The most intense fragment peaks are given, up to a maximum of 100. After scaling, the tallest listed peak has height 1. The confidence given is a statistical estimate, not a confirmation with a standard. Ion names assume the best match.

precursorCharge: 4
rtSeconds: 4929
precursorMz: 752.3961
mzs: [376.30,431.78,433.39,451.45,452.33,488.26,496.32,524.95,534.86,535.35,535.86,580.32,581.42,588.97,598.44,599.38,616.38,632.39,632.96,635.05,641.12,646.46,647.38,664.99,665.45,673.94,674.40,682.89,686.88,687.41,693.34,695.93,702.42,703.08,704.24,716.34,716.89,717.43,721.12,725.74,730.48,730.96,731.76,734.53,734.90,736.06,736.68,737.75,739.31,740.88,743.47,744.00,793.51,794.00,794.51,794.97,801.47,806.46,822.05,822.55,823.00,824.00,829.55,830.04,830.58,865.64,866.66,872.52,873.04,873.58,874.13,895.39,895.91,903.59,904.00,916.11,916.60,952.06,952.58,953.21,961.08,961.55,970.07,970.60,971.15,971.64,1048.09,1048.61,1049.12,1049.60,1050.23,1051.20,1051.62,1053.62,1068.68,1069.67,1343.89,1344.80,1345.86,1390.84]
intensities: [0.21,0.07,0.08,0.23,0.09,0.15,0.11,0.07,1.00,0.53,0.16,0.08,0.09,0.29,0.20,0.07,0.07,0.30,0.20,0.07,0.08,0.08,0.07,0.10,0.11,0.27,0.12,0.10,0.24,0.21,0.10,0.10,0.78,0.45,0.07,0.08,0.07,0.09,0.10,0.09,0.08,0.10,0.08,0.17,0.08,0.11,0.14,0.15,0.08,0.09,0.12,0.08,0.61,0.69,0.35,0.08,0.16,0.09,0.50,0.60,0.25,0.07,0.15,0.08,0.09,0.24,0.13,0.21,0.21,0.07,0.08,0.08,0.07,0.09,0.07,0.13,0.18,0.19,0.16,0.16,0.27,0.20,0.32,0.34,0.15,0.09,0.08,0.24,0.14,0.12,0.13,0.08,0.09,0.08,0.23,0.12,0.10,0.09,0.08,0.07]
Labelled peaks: y5 at 488.26; y6 +Q at 616.38; y8 +GQ at 801.47; y11 +PGL at 1068.68; y11++ at 534.86; y16++ at 793.51; y17++ +G at 822.05; y18++ +T at 872.52; y19++ +S at 916.11; b1 +(tmtpro)-A at 376.30; b4 +PFN at 734.53; b7 +QEG at 1048.61; b9++ +QS at 632.39; b16++ at 970.07; y11-NH3 at 1051.62; b4-H2O at 716.34; b4-NH3 at 717.43; y11 13C at 1069.67
First choice: (tmtpro)-APFNQEGQSTGPPPLIPGLGQQGAQGR
Confidence: 99%
Mods: a TMTpro tag on the N-terminus
Elemental formula: C125[13C]7H209N37[15N]2O41
Calculated mass: 3005.5644 Da
Precursor mass error: -3.0 ppm
Matched intensity: 27%
Bond coverage: 11 of 26
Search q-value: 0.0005
Protein: pre-mRNA 3' end processing protein WDR33 (WDR33, Q9C0J8)
Residues: 916-942
Organism: Homo sapiens

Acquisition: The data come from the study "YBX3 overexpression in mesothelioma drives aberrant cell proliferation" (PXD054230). Sample species: Homo sapiens. Recorded for this sample: material: cultured cells; extract: OOPS interface (RNA-bound proteins); mixed conditions: mesothelioma patient-derived cell lines 7T, 8T, 13T and healthy primary control cells. Cleaved with trypsin. Note that the data were acquired on Orbitrap Fusion Lumos with CID fragmentation. Fragment tolerance: 0.5 m/z.